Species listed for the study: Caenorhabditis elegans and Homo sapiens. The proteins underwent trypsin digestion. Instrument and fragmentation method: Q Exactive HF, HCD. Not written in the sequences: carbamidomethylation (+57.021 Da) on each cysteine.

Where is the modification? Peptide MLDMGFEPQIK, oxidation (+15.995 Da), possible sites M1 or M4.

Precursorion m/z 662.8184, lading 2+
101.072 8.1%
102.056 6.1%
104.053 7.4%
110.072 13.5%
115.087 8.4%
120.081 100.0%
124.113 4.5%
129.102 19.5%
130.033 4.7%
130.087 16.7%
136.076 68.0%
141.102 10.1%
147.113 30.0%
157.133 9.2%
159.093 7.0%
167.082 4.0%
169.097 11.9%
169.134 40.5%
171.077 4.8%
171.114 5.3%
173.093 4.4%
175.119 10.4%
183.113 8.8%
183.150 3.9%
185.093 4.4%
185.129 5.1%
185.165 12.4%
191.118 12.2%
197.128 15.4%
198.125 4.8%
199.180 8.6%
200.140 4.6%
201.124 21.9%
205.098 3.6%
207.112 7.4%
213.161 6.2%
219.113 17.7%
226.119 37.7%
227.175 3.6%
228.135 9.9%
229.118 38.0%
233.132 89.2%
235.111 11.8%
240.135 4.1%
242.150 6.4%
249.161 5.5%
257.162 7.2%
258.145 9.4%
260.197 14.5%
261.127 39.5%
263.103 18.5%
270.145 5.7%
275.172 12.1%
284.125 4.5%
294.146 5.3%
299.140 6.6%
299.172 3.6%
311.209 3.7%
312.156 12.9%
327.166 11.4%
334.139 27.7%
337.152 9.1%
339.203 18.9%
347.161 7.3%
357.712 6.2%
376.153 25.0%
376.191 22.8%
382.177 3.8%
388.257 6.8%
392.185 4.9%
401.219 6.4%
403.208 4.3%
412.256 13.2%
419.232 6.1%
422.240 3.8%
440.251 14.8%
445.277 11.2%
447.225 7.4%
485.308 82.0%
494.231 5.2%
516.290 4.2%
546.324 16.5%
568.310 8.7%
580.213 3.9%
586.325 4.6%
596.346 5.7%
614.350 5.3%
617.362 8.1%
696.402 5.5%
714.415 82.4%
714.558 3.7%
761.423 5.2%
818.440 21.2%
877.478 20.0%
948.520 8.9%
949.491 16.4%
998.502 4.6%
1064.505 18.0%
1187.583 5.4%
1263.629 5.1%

Judged by b(2) at 261.127, b(3) at 376.153 and y(9) at 1064.505, the fit is to M1 and not to M4. So it is M1: M(ox)LDMGFEPQIK.

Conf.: firm
Fragment matches:
mz,ion
147.11,y(1)
260.20,y(2)
388.26,y(3)
485.31,y(4)
614.35,y(5)
761.42,y(6)
818.44,y(7)
949.49,y(8)
1064.51,y(9)
261.13,b(2)
376.15,b(3)
129.10,y(1)-H2O
130.09,y(1)-NH3
596.35,y(5)-H2O
197.13,b(2)-CH4SO
312.16,b(3)-CH4SO
233.13,a(2)
334.14,int GFE
339.20,int PQI
101.07,immonium Q
102.06,immonium E
104.05,immonium M
120.08,immonium F